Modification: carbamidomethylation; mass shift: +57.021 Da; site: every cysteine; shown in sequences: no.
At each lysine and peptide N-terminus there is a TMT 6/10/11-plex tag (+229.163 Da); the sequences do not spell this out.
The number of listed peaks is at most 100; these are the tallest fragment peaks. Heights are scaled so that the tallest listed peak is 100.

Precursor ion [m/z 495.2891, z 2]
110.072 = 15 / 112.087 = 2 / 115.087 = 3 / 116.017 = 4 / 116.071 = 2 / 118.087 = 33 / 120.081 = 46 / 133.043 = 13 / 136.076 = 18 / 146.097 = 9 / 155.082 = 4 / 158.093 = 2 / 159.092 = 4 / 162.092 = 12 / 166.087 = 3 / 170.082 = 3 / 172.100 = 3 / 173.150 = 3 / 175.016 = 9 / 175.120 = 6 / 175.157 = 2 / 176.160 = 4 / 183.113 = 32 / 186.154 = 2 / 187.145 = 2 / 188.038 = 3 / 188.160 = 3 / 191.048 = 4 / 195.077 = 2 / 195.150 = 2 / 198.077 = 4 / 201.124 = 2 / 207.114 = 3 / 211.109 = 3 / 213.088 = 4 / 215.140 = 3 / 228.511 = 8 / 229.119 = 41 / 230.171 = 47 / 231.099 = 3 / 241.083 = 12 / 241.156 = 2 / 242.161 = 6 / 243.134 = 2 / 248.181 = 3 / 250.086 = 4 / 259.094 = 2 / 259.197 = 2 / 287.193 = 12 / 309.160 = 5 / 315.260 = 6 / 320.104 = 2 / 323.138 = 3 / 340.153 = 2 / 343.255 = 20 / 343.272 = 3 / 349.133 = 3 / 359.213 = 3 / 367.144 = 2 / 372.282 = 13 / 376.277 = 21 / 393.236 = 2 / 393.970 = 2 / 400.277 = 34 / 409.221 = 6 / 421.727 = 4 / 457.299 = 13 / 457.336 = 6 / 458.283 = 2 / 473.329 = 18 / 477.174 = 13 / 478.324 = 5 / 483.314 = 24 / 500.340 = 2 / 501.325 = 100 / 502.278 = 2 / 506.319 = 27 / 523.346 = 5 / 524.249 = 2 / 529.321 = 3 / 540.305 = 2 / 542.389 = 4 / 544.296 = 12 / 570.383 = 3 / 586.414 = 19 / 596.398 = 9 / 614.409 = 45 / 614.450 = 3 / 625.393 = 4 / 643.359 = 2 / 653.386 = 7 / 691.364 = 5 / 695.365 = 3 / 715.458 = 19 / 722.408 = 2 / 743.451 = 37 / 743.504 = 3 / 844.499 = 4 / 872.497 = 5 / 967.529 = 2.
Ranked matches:
1) GLTLEEV (confidence 95%)
PTMs: only the fixed ones; Calculated mass: 988.5644 Da; Precursor mass error: -0.7 ppm; Explained intensity: 48%; Bond coverage: 6 of 6; Specificity: one end was not made by the enzyme; Order not shown by the fragments: none
Identified fragments: 118.087 (y_1) | 229.119 (y_2-H2O) | 230.171 (intact tag) | 259.197 (a_1) | 287.193 (b_1) | 372.282 (a_2) | 400.277 (b_2) | 473.329 (a_3) | 483.314 (b_3-H2O) | 501.325 (b_3) | 586.414 (a_4) | 596.398 (b_4-H2O) | 614.409 (b_4) | 715.458 (a_5) | 743.451 (b_5) | 844.499 (a_6) | 872.497 (b_6)

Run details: The sample was prepared from Saccharomyces cerevisiae. The sample: strain: BY4743 (diploid); material: isolated nuclei. Enzymatic digestion was performed using trypsin. Acquisition was done on Q Exactive.